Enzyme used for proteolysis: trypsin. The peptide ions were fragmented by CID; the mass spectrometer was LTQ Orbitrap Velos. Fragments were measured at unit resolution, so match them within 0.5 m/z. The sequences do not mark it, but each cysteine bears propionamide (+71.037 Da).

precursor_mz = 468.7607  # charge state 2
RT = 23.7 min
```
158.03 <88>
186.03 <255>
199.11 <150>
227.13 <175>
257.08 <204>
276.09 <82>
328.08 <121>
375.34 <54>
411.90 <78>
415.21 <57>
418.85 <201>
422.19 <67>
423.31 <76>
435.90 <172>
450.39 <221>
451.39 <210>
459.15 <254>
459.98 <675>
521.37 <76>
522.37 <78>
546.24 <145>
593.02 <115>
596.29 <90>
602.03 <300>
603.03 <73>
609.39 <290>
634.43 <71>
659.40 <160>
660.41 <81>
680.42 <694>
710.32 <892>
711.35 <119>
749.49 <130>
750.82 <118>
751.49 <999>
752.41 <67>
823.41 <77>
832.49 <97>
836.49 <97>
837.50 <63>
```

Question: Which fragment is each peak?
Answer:
751.49 y7
680.42 y6
459.98 prec-18^2+
609.39 y5
186.03 b2
257.08 b3
659.40 b7-18
328.08 b4
158.03 a2
660.41 b7-18 isotope
411.90 y8^2+
522.37 y4
423.31 y3
752.41 y7 isotope
415.21 b5

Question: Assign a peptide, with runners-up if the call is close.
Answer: NAAASVYLK (confidence 99%)

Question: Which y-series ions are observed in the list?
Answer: y3, y4, y5, y6, y7 and y8.

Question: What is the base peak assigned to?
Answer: Identity of m/z 751.49: y7 - the last 7 residues (AASVYLK), charge 1+.